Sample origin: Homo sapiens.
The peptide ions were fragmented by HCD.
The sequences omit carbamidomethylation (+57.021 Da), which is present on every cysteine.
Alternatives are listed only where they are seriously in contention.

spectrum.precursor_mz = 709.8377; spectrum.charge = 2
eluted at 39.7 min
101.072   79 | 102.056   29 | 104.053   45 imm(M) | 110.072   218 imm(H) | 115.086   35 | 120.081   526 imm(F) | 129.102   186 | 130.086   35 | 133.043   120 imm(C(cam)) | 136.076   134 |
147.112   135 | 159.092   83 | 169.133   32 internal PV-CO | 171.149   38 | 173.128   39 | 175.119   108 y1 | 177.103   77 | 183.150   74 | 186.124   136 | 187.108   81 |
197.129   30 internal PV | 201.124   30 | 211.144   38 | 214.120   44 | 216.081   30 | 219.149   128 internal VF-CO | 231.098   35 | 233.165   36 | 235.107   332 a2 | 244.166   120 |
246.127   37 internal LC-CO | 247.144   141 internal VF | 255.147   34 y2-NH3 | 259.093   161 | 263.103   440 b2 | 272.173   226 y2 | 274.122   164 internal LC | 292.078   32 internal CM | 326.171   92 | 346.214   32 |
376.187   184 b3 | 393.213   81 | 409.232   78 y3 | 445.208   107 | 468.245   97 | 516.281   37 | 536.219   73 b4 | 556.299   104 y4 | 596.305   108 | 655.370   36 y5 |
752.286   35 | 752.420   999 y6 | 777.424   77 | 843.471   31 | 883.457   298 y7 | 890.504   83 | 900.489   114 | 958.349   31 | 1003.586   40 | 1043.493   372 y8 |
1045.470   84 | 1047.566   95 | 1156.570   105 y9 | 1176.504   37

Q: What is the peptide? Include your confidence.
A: {"DFLCMPVFHPR": "99%"}